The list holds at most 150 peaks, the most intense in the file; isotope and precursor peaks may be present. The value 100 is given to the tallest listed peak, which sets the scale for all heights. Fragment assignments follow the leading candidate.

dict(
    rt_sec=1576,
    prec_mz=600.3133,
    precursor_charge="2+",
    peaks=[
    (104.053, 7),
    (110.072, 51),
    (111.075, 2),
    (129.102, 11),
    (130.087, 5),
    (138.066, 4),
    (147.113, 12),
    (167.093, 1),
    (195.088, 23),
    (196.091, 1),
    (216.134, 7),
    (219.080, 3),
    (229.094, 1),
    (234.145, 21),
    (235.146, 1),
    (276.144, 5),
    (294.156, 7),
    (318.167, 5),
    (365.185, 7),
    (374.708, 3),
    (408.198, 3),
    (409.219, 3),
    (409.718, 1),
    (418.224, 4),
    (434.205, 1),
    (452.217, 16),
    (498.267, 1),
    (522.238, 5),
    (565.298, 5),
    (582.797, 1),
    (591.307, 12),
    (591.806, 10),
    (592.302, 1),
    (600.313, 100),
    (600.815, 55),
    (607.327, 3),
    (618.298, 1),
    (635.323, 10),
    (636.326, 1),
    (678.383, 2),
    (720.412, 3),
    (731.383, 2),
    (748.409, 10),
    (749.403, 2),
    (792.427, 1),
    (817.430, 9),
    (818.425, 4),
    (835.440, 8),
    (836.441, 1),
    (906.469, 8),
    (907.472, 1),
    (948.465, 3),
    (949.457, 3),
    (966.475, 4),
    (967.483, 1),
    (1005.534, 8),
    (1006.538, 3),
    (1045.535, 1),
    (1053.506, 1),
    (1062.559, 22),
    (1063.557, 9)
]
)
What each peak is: imm. M = 104.053; imm. H = 110.072; imm. H M+1 = 111.075; y1-H2O+ = 129.102; y1-NH3+ = 130.087; y1+ = 147.113; a2+ = 167.093; b2+ = 195.088; b2+ M+1 = 196.091; y2-H2O+ = 216.134; internal SM = 219.080; internal NN = 229.094; y2+ = 234.145; y2+ M+1 = 235.146; b3-H2O+ = 276.144; b3+ = 294.156; b6++ = 318.167; y3+ = 365.185; b7++ = 374.708; b4+ = 408.198; b8-H2O++ = 409.219; b8-H2O++ M+1 = 409.718; b8++ = 418.224; y4-H2O+ = 434.205; y4+ = 452.217; b5+ = 522.238; y5+ = 565.298; p-H2O++ = 591.307; p-H2O++ M+1 = 591.806; p-H2O++ M+2 = 592.302; p++ = 600.313; p++ M+1 = 600.815; a6+ = 607.327; b6-NH3+ = 618.298; b6+ = 635.323; b6+ M+1 = 636.326; y6+ = 678.383; a7+ = 720.412; b7-NH3+ = 731.383; b7+ = 748.409; y7+ = 792.427; b8-H2O+ = 817.430; b8+ = 835.440; b8+ M+1 = 836.441; y8+ = 906.469; y8+ M+1 = 907.472; b9-H2O+ = 948.465; b9+ = 966.475; b9+ M+1 = 967.483; y9+ = 1005.534; y9+ M+1 = 1006.538; y10-NH3+ = 1045.535; b10+ = 1053.506; y10+ = 1062.559; y10+ M+1 = 1063.557
Ranking:
1) HGVNNLLSMSK (confident, 99%)
Mods: none | Precursor error: -0.7 ppm | Cleavages seen: 10 of 10 | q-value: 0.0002 | Protein: RRM domain-containing protein (BN1205_025340, B9PHI3) | Position in protein: 71-81

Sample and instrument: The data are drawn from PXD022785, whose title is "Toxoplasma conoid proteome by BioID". Source organism: Toxoplasma gondii RH. Experimental condition: strain: RH Δku80 TATi; material: tachyzoites; treatment: biotin; dose: 150 µM; time: 24 h; medium: ED1 medium in human foreskin fibroblasts; extract: streptavidin pulldown. Digest: trypsin. The instrument was Q Exactive.